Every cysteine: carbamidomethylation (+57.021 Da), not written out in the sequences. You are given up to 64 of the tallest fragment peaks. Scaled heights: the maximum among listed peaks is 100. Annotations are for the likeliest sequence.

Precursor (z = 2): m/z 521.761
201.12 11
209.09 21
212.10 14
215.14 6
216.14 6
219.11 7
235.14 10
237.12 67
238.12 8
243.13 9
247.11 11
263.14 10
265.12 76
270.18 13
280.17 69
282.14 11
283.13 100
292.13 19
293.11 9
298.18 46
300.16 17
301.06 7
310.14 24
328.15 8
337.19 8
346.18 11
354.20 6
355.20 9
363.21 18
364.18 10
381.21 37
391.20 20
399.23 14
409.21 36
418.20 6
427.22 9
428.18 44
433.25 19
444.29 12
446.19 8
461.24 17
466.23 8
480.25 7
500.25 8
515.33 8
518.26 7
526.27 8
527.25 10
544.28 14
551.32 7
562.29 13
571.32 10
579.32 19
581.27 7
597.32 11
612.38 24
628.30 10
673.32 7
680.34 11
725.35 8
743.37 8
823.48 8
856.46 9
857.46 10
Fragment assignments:
283.13,y2 +TY
446.19,y3 +Y
300.16,b3 +GIE
597.32,b6 +PTV
265.12,y2-H2O
428.18,y3-H2O
527.25,y4-H2O
628.30,y5-H2O
725.35,y6-H2O
282.14,b3-H2O
480.25,b5-H2O
579.32,b6-H2O
280.17,internal PTV-H2O
298.18,internal PTV
310.14,internal EPT-H2O
328.15,internal EPT
461.24,internal PTVY
562.29,internal PTVYT
Match: GIEPTVYTY 90%
Mods: none | Calculated mass: 1041.5019 Da | Share of listed intensity explained: 45% | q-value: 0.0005 | Neutral mass: 1041.507 Da

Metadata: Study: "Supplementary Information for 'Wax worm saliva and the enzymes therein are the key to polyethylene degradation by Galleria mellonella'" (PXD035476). Taxon: Galleria mellonella. Experimental condition: material: saliva; time: larva; medium: beeswax. Digestion protease: trypsin. Recorded on Q Exactive HF.